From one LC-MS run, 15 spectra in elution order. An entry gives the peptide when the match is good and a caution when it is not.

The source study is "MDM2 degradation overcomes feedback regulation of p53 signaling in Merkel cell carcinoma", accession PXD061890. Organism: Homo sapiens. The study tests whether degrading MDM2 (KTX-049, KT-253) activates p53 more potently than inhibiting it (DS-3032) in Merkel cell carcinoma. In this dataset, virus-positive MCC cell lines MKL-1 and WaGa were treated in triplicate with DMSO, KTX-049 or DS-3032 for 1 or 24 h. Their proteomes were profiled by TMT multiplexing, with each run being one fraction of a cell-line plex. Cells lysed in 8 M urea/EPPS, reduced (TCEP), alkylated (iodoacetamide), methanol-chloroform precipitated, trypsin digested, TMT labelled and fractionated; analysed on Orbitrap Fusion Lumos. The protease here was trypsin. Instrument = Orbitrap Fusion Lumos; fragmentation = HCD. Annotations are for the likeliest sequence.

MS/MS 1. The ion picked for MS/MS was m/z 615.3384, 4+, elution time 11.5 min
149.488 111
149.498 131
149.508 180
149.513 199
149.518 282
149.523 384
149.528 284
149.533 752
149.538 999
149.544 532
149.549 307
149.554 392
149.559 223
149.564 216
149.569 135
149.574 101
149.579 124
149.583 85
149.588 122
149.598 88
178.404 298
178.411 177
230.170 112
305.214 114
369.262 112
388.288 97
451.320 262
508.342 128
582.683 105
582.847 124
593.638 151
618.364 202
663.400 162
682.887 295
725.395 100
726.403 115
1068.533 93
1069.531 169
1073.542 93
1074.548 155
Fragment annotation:
ion	m/z
y1	451.320
y3	663.400
b1 2+	369.262
b5 2+	582.847
b6 2+	618.364
b7 2+	682.887
b8 2+	726.403
tag ion	305.214
Suggested sequence: [TMTpro]-K[TMTpro]PENSAESNTEET[Dehydrated]K[TMTpro] 0.20; [TMTpro]-K[TMTpro]PENSAESNTEE[Dehydrated]TK[TMTpro] 0.10; [TMTpro]-K[TMTpro]PENSAESNT[Dehydrated]EETK[TMTpro] 0.05

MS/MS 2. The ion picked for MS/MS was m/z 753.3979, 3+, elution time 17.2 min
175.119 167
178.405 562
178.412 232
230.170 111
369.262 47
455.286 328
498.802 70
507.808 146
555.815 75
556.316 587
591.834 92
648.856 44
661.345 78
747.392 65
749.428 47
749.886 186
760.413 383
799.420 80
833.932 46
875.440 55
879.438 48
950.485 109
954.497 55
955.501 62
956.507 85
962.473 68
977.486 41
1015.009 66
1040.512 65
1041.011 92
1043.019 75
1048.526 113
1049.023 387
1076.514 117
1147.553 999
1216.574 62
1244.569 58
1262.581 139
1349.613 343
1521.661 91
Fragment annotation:
ion	m/z
y1	175.119
y6	661.345
y7	760.413
y8	875.440
y9	962.473
y10	1076.514
y11	1147.553
y12	1262.581
y13	1349.613
y15	1521.661
b1 2+	369.262
b3 2+	455.286
b4 2+	498.802
b5 2+	556.316
b6 2+	591.834
b7 2+	648.856
b9 2+	749.886
b10 2+	799.420
b11 2+	879.438
y12-H2O	1244.569
b14-NH3 2+	977.486
precursor-H2O 3+	747.392
Suggested sequence: [TMTpro]-K[TMTpro]GDSN[Deamidated]ANSDVC[Carbamidomethyl]AAALR 0.99

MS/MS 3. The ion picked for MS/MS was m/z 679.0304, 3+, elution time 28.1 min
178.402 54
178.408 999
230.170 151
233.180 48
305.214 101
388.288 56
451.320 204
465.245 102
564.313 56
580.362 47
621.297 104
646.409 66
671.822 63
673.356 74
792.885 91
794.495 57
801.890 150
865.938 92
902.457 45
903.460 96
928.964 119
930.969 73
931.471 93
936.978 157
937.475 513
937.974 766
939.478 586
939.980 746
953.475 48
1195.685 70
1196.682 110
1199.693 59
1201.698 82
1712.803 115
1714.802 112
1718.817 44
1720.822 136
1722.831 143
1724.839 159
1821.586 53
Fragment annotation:
ion	m/z
y1	451.320
y2	580.362
y4	794.495
b1	465.245
b2	564.313
precursor-NH3 3+	673.356
tag ion	305.214
Suggested sequence: [TMTpro]-C[Carbamidomethyl]VANNQVETLEK[TMTpro] with a sodium ion in place of a proton (+21.982 Da) (unlocalised) 0.40

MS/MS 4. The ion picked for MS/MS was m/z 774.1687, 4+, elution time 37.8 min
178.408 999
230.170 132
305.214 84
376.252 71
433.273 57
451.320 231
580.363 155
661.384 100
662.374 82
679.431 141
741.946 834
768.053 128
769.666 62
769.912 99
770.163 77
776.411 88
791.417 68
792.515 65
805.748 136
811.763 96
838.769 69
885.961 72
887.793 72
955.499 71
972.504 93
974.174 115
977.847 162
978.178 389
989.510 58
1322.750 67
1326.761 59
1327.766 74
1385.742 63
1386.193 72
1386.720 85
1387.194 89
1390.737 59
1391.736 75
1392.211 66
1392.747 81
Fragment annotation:
ion	m/z
y1	451.320
y2	580.363
y3	679.431
y4	792.515
y12 2+	885.961
y15 3+	811.763
y17 3+	887.793
b1	433.273
b3	661.384
b4	776.411
b6 2+	662.374
precursor-H2O 4+	769.666
precursor-NH3 4+	769.912
tag ion	305.214
precursor-NH3 4+ iso1	770.163
Suggested sequence: [TMTpro]-QLDDK[TMTpro]DEEINQQSQLVEK[TMTpro] with a sodium ion in place of a proton (+21.982 Da) (unlocalised) 0.40

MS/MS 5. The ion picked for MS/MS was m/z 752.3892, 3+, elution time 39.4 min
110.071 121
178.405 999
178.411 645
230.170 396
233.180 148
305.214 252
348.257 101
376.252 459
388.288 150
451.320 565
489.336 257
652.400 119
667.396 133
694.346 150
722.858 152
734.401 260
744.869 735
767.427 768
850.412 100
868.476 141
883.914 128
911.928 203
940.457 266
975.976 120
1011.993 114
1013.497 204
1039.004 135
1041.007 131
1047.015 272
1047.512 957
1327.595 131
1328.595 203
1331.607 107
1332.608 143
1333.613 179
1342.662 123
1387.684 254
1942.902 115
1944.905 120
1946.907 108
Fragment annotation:
ion	m/z
y1	451.320
y3	667.396
y9	1387.684
y9 2+	694.346
y10 2+	744.869
y12 2+	883.914
y13 2+	940.457
b1	376.252
b2	489.336
b3	652.400
b4	767.427
b5	868.476
a1	348.257
tag ion	305.214
Suggested sequence: [TMTpro]-AIYDTPC[Carbamidomethyl]IQAESEK[TMTpro] with a sodium ion in place of a proton (+21.982 Da); the site is not settled 0.90

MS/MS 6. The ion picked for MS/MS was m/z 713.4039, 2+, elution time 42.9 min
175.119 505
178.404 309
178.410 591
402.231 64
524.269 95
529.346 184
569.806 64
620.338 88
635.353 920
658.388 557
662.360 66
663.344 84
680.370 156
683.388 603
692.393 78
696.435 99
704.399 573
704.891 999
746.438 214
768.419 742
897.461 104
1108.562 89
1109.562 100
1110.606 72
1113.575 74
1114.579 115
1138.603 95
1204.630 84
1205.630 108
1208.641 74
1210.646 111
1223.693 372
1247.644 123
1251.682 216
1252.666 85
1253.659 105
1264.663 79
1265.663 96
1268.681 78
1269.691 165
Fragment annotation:
ion	m/z
y1	175.119
y5	529.346
y6	658.388
b5	768.419
b6	897.461
b9	1138.603
b10	1251.682
a9	1110.606
a10	1223.693
precursor-H2O 2+	704.399
precursor-NH3 2+	704.891
Suggested sequence: [TMTpro]-GGIVDEGALLR, carrying a sodium ion in place of a proton (+21.982 Da) at an undetermined site 0.40

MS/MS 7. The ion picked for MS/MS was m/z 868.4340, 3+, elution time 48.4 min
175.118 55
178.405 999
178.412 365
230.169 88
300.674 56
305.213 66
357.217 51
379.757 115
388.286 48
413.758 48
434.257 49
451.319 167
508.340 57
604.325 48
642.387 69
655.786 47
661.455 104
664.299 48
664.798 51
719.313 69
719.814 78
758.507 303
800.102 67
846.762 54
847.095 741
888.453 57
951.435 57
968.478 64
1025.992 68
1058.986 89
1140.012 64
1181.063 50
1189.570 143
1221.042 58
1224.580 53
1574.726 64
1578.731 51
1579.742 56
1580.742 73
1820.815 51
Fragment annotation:
ion	m/z
y1	451.319
y3	661.455
y4	758.507
y4 2+	379.757
b3	642.387
b5	888.453
precursor-CH4SO 3+	846.762
tag ion	305.213
precursor-CH4SO 3+ iso1	847.095
Suggested sequence: [TMTpro]-HTVMDM[Oxidation]C[Carbamidomethyl]N[Deamidated]QVFC[Carbamidomethyl]PPLK[TMTpro] via the M+1 peak 0.55

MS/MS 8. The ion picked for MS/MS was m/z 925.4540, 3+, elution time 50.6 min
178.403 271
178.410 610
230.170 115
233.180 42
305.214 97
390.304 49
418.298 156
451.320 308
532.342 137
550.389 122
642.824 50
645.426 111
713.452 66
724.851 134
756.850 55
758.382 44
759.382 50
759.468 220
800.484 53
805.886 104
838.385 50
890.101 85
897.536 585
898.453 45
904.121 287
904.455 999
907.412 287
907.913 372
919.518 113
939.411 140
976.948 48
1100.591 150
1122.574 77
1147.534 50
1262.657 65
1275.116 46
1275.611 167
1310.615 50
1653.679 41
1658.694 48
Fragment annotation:
ion	m/z
y1	451.320
y2	550.389
y3	713.452
y4	800.484
y5	897.536
y8	1262.657
b1	418.298
b2	532.342
b3	645.426
b4	759.468
b7	1122.574
a1	390.304
precursor-CH4SO 3+	904.121
tag ion	305.214
Suggested sequence: [TMTpro]-LNINPEDGM[Oxidation]ADYSDPSYVK[TMTpro] with a sodium ion in place of a proton (+21.982 Da) (unlocalised) 0.90

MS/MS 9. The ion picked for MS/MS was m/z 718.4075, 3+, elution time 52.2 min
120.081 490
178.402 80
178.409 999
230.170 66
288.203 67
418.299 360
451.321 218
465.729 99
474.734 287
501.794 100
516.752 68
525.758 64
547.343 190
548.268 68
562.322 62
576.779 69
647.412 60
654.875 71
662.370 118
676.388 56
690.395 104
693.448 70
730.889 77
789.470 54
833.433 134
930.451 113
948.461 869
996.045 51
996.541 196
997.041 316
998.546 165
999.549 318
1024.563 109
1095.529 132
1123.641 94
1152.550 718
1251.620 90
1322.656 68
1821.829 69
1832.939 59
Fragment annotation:
ion	m/z
y1	451.321
y3	693.448
y6 2+	501.794
b1	418.299
Suggested sequence: [TMTpro]-LQNVEQLPPDEIK[TMTpro] + a sodium ion in place of a proton (+21.982 Da) (site open) 0.30; [TMTpro]-LEEQNRLLEADSK[TMTpro] 0.15

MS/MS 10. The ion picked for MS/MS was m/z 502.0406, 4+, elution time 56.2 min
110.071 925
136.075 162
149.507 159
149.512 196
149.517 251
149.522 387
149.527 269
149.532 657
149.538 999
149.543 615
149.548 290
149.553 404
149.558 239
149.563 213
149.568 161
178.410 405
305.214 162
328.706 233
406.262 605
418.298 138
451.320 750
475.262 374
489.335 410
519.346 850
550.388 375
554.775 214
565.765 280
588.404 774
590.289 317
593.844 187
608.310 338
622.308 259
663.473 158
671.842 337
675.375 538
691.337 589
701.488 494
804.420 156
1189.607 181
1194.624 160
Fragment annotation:
ion	m/z
y1	451.320
y2	550.388
y3	663.473
y7 2+	593.844
y8 2+	675.375
b1	406.262
b2	519.346
b3 2+	328.706
b6 2+	565.765
b7 2+	622.308
b8 2+	671.842
imm(H)	110.071
imm(Y)	136.075
tag ion	305.214
Suggested sequence: [TMTpro]-TLHYEC[Carbamidomethyl]IVLVK[TMTpro] with a sodium ion in place of a proton (+21.982 Da); the site is not settled 0.90

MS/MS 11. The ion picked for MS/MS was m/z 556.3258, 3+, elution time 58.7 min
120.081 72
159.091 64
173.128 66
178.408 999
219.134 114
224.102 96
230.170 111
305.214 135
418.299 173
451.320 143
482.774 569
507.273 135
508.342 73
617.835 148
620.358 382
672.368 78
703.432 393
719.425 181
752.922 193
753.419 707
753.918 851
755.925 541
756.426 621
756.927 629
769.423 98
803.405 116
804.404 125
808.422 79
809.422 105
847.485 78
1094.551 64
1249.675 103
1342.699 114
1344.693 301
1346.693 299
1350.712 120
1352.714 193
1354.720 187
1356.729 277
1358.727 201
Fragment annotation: nothing assigned
Suggested sequence: no peptide assigned

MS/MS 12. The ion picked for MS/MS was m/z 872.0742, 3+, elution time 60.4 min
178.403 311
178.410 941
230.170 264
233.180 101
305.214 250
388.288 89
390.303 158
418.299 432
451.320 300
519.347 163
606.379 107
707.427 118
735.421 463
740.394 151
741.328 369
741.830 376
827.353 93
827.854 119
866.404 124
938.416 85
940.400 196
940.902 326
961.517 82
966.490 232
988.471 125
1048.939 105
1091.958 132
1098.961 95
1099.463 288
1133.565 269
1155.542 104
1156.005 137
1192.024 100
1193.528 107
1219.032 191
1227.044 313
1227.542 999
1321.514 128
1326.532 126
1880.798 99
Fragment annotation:
ion	m/z
y1	451.320
y3	740.394
y5	966.490
y10 2+	827.353
y12 2+	940.400
y15 2+	1098.961
b1	418.299
b2	519.347
b3	606.379
b4	735.421
b6	961.517
b8	1155.542
a1	390.303
a4	707.427
precursor-NH3 3+	866.404
tag ion	305.214
y10 2+ iso1	827.854
y12 2+ iso1	940.902
Suggested sequence: [TMTpro]-LTSEPEGDWFC[Carbamidomethyl]PEC[Carbamidomethyl]EK[TMTpro] with a sodium ion in place of a proton (+21.982 Da); the site is not settled 0.90

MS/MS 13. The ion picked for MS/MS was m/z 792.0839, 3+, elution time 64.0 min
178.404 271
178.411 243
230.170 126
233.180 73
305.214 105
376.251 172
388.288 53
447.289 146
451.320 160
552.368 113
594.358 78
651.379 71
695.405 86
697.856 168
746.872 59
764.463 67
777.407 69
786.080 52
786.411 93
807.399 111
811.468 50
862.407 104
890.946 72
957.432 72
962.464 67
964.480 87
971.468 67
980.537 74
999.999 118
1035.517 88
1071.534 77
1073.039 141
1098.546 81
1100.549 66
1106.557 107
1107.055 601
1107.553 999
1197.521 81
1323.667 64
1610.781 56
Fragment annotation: nothing assigned
Suggested sequence: no confident match

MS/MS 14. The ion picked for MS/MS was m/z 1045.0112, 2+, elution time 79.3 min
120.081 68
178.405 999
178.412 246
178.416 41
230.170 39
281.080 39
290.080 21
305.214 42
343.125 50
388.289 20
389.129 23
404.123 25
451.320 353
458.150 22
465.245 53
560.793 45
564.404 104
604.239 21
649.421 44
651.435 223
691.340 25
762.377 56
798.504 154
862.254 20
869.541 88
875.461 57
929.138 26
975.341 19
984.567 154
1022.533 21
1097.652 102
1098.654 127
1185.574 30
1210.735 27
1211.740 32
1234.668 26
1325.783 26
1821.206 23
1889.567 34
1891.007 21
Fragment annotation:
ion	m/z
y1	451.320
y2	564.404
y3	651.435
y4	798.504
y5	869.541
y6	984.567
y7	1097.652
y8	1210.735
b4	389.129
b5-H2O	458.150
b8-NH3	862.254
b9-NH3	975.341
int(C[Carbamidomethyl]EN)	404.123
imm(F)	120.081
tag ion	305.214
y7 iso1	1098.654
y8 iso1	1211.740
Suggested sequence: GDDTSC[Carbamidomethyl]ENLLDAFSIK[TMTpro] 0.99

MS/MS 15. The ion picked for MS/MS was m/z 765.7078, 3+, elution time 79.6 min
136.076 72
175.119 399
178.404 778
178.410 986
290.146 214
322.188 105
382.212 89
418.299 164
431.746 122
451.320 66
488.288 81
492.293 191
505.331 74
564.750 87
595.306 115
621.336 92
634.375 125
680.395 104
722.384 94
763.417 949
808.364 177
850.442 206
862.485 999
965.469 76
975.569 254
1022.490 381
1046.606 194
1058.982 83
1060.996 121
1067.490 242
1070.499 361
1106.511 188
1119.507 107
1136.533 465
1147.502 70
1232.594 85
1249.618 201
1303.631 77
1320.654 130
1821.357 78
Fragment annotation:
ion	m/z
y1	175.119
y2	290.146
y9	1106.511
y14 2+	808.364
b1	418.299
b3	680.395
Suggested sequence: [TMTpro]-LFDSTIADEGTWTLEDR and a sodium ion in place of a proton (+21.982 Da), position not fixed by the fragments 0.40